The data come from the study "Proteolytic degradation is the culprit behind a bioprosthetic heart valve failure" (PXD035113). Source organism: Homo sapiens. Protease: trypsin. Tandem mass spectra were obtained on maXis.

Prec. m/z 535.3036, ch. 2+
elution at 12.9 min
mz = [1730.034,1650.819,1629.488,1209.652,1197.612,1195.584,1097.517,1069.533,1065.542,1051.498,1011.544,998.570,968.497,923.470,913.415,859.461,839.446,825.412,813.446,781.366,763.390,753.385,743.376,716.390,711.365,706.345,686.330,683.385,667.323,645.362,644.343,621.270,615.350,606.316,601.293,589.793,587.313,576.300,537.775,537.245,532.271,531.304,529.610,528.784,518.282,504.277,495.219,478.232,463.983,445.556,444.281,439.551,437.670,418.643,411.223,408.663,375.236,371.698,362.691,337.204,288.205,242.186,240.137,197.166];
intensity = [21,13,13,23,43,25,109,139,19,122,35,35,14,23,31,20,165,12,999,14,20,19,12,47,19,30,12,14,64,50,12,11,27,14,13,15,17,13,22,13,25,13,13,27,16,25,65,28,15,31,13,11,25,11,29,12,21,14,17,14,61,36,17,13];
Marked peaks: 288.21: y2 +LR | 532.27: y4 +ED | 645.36: y5 +L | 716.39: y6 +A | 813.45: y7 +P | 998.57: y8 +K[Carbamidomethyl] | 240.14: b2-NH3 | 411.22: int. PALE
Putative peptide: AK[Carbamidomethyl]PALEDLR (confidence 0.75); else [Carbamidomethyl]-AKPALEDLR (confidence 0.10)
The peaks do not settle the modification site.